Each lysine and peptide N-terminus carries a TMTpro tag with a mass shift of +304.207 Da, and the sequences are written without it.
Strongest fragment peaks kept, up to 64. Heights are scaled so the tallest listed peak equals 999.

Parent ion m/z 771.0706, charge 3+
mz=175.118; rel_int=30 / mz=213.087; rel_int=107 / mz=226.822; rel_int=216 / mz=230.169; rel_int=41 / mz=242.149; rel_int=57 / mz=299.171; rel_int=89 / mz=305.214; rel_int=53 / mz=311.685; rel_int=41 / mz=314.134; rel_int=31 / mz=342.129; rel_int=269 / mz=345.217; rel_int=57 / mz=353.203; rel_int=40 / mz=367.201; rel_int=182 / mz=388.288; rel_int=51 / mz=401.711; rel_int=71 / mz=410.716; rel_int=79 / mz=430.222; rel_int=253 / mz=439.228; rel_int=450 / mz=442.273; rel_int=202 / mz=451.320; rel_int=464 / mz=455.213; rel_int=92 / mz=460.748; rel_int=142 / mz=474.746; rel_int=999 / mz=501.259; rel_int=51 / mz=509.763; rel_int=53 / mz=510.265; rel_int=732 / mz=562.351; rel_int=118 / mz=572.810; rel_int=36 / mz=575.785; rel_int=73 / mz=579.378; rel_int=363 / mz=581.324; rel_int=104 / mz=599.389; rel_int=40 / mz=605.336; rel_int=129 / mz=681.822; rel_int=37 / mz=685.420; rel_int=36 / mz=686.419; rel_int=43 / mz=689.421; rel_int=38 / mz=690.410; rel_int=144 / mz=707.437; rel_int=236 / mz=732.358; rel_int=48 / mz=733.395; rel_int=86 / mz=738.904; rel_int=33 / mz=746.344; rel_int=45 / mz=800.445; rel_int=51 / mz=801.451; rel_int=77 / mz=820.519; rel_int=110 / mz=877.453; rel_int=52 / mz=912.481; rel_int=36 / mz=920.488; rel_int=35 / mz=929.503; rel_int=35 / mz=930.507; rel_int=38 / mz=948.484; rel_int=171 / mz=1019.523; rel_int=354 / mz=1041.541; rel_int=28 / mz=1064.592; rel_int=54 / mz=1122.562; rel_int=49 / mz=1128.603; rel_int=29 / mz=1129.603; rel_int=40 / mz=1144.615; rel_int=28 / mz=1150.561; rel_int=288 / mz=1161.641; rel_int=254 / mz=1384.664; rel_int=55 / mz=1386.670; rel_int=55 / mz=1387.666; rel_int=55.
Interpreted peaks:
213.087 → int. PD
242.149 → int. LQ
305.214 → whole tag
342.129 → int. PDE
367.201 → b3²⁺
401.711 → b4-H2O²⁺
410.716 → b4²⁺
430.222 → b5-H2O²⁺
439.228 → b5²⁺
442.273 → b1
451.320 → y1
455.213 → int. PDEL
474.746 → b6²⁺
501.259 → b7-H2O²⁺
510.265 → b7²⁺
562.351 → y2-NH3
572.810 → y7-NH3²⁺
575.785 → b8²⁺
579.378 → y2
581.324 → y7²⁺
605.336 → b2
681.822 → b10²⁺
689.421 → y3-H2O
690.410 → y3-NH3
707.437 → y3
733.395 → b3
746.344 → b11²⁺
820.519 → y4
877.453 → b5
920.488 → a6
948.484 → b6
1019.523 → b7
1064.592 → y6
1122.562 → a8
1144.615 → y7-NH3
1150.561 → b8
1161.641 → y7
Rank 1: HYQSGAAMPDELQQK (almost certain, 99%)
Error: -1.0 ppm; Backbone bonds with an ion: 14 of 14

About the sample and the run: The peptides result from digestion with trypsin. Run on Orbitrap Fusion Lumos.